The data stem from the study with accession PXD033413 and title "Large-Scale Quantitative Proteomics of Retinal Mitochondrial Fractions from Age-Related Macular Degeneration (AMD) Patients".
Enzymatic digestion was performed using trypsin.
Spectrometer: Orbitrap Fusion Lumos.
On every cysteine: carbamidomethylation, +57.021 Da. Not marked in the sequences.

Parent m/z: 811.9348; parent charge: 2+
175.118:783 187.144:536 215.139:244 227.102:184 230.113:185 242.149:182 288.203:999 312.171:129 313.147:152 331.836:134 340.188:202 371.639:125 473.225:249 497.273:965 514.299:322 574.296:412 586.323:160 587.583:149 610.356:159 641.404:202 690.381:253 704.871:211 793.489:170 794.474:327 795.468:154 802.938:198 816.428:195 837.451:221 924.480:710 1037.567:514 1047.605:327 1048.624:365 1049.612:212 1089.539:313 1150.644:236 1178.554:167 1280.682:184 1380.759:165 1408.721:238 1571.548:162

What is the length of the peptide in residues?
Residue count: 13.

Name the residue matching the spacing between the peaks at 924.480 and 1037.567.
The residue mass of leucine or isoleucine (L/I) is 113.084, which matches the gap of 113.087.

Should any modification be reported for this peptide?
No, none.

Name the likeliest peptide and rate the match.
TIEEIISFQHLHR, 99%

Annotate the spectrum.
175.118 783 y(1)
187.144 536 a(2)
215.139 244 b(2)
227.102 184 ?
230.113 185 ?
242.149 182 ?
288.203 999 ?
312.171 129 ?
313.147 152 ?
331.836 134 ?
340.188 202 ?
371.639 125 ?
473.225 249 b(4)
497.273 965 ?
514.299 322 ?
574.296 412 ?
586.323 160 ?
587.583 149 ?
610.356 159 ?
641.404 202 ?
690.381 253 y(5)
704.871 211 y(11)++
793.489 170 ?
794.474 327 ?
795.468 154 ?
802.938 198 precursor-H2O++
816.428 195 ?
837.451 221 y(6)
924.480 710 y(7)
1037.567 514 y(8)
1047.605 327 ?
1048.624 365 ?
1049.612 212 ?
1089.539 313 ?
1150.644 236 y(9)
1178.554 167 ?
1280.682 184 ?
1380.759 165 ?
1408.721 238 y(11)
1571.548 162 ?